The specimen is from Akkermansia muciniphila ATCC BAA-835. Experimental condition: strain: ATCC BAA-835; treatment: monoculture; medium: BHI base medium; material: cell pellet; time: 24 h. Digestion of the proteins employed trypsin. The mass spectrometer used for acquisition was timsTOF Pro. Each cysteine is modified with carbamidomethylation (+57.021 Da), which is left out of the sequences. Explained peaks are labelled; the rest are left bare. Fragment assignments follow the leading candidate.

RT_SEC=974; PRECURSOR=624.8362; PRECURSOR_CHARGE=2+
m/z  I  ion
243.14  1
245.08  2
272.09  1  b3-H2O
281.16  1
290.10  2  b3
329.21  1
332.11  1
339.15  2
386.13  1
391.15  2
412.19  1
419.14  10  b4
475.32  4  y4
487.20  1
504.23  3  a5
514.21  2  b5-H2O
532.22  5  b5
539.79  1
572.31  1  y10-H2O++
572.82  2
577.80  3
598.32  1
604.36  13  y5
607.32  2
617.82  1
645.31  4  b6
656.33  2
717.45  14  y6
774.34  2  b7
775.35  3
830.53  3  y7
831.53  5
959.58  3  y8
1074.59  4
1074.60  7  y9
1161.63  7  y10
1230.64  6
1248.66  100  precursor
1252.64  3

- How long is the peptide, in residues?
  Length: 11 residues.

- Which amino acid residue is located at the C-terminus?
  It is lysine (K).

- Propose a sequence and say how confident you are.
  SSDELLELSKK
Confidence: 99%